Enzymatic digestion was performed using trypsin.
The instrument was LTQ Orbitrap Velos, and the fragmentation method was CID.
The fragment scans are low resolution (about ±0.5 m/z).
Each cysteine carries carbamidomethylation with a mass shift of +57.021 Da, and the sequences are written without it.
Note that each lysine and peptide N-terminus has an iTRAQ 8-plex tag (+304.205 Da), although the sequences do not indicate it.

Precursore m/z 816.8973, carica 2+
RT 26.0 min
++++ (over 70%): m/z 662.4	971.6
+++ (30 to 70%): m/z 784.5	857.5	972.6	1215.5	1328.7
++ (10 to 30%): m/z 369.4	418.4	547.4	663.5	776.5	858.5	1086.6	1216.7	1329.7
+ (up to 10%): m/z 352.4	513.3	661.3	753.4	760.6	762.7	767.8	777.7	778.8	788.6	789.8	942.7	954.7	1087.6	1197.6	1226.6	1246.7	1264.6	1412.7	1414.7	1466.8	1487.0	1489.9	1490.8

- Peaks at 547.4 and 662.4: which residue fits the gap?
  Here the gap is 115.0, a match for aspartate (D) with its residue mass of 115.0.

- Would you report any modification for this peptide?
  No, none.

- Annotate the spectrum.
    369.4 y3
  418.4 b1
  513.3 y5
  547.4 b2
  662.4 b3
  663.5 b3 isotope
  776.5 b4
  777.7 b4 isotope
  857.5 y8
  858.5 y8 isotope
  971.6 y9
  972.6 y9 isotope
  1086.6 y10
  1087.6 y10 isotope
  1197.6 y11-H2O
  1215.5 y11
  1216.7 y11 isotope
  1246.7 b9-H2O
  1264.6 b9

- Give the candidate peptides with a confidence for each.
  LEDNPCSGSPPR [99%]

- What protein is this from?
  CTD small phosphatase-like protein 2 (Ctdspl2, Q5XIK8, Rattus norvegicus), residues 126 to 137.

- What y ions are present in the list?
  y3, y5, y8, y9, y10 and y11.

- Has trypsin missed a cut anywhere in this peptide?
  There are none.

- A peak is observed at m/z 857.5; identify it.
  The m/z 857.5 peak is y8, meaning the last 8 residues (PCSGSPPR), charge 1+.